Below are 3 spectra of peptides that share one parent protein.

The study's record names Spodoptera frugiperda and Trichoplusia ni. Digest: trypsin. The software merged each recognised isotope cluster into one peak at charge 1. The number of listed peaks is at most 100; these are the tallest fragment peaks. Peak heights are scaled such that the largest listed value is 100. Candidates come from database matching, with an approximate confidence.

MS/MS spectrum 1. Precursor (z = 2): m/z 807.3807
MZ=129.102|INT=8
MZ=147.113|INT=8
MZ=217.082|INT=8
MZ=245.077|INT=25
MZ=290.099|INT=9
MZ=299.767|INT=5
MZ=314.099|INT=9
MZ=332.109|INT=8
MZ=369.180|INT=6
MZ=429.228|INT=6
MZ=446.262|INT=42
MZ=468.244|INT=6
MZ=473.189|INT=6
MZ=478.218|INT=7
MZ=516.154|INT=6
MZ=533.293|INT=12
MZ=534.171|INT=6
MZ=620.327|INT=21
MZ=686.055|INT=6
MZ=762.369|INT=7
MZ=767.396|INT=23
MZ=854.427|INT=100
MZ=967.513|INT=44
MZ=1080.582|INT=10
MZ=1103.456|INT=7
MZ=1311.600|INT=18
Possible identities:
- DESSDLISFSSPTTK - 0.99
Peak annotations:
m/z 129.102: y1-H2O
m/z 147.113: y1
m/z 217.082: a2
m/z 245.077: b2
m/z 290.099: internal SSD
m/z 314.099: b3-H2O
m/z 332.109: b3
m/z 446.262: y4
m/z 516.154: b5-H2O
m/z 533.293: y5
m/z 534.171: b5
m/z 620.327: y6
m/z 767.396: y7
m/z 854.427: y8
m/z 967.513: y9

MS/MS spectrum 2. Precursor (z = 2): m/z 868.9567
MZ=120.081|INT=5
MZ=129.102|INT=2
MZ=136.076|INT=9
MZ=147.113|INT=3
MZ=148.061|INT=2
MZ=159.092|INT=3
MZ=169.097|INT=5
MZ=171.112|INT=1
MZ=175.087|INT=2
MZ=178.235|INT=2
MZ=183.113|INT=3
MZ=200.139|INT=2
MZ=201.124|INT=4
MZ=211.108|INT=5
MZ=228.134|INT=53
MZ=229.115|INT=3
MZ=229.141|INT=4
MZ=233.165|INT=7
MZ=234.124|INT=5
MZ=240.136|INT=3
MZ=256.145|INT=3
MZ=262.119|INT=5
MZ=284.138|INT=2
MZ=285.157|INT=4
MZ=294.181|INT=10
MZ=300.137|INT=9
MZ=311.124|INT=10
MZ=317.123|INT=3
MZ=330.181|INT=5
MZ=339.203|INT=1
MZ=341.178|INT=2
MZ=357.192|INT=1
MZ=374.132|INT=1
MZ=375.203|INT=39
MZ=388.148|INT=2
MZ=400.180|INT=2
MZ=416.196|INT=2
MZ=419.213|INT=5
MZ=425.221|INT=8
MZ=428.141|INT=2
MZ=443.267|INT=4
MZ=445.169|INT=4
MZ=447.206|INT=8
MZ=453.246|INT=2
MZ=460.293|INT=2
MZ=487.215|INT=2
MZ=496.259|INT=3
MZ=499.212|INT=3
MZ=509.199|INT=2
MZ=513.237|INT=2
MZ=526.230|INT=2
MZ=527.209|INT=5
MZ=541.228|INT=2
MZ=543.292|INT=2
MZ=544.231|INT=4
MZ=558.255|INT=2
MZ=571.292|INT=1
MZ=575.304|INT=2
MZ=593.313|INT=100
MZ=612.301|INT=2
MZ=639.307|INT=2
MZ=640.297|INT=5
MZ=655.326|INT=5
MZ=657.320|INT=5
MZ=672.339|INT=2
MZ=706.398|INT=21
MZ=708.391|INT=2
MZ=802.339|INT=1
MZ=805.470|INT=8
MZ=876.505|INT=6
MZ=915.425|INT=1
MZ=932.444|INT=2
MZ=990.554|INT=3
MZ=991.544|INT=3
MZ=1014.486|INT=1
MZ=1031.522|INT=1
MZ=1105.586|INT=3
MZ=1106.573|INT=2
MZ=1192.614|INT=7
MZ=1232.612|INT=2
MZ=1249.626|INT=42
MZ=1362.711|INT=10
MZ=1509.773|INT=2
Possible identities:
- INFIGSDNAVIPAMFK - 0.99
Peak annotations:
m/z 120.081: F immonium
m/z 129.102: y1-H2O
m/z 147.113: y1
m/z 169.097: internal PA
m/z 171.112: internal IG
m/z 200.139: a2
m/z 211.108: b2-NH3
m/z 228.134: b2
m/z 234.124: internal NF-CO
m/z 262.119: internal NF
m/z 285.157: internal NAV
m/z 294.181: y2
m/z 300.137: internal PAM
m/z 357.192: b3-H2O
m/z 374.132: internal GSDN
m/z 375.203: b3
m/z 388.148: internal SDNA
m/z 425.221: y3
m/z 447.206: internal PAMF
m/z 496.259: y4
m/z 593.313: y5
m/z 706.398: y6
m/z 805.470: y7
m/z 876.505: y8
m/z 915.425: b9-NH3
m/z 932.444: b9
m/z 990.554: y9
m/z 1014.486: b10-NH3
m/z 1031.522: b10
m/z 1105.586: y10
m/z 1192.614: y11
m/z 1232.612: y12-NH3
m/z 1249.626: y12
m/z 1362.711: y13
m/z 1509.773: y14

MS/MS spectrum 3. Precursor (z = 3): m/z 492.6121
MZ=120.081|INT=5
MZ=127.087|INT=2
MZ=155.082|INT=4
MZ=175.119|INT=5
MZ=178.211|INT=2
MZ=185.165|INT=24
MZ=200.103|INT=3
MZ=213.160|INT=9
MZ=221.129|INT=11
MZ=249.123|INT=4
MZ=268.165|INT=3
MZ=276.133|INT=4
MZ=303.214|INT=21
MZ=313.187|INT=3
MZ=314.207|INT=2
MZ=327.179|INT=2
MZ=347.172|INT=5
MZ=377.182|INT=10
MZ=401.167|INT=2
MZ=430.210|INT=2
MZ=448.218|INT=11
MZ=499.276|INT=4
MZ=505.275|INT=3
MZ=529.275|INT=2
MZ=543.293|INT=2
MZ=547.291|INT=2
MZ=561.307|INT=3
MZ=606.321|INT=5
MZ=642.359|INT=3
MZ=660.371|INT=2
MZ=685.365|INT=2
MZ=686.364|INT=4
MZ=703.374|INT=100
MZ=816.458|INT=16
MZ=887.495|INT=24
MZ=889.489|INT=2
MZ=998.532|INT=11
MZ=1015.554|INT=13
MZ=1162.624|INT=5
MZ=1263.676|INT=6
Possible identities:
- IVTFQALPTSDKR - 0.99
Peak annotations:
m/z 120.081: F immonium
m/z 175.119: y1
m/z 185.165: a2
m/z 200.103: internal QA
m/z 213.160: b2
m/z 221.129: internal TF-CO
m/z 249.123: internal TF
m/z 276.133: internal FQ
m/z 303.214: y2
m/z 313.187: internal QAL
m/z 314.207: b3
m/z 347.172: internal FQA
m/z 377.182: internal TFQ
m/z 401.167: internal PTSD
m/z 448.218: internal TFQA
m/z 499.276: y9-H2O^2+
m/z 505.275: y4
m/z 606.321: y5
m/z 642.359: b6-H2O
m/z 660.371: b6
m/z 685.365: y6-H2O
m/z 703.374: y6
m/z 816.458: y7
m/z 887.495: y8
m/z 998.532: y9-NH3
m/z 1015.554: y9
m/z 1162.624: y10
m/z 1263.676: y11

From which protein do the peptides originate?
Phosphatidylinositol 4-phosphate 3-kinase C2 domain-containing subunit alpha isoform X1 (LOC113507614, A0A7E5X1F8, Trichoplusia ni).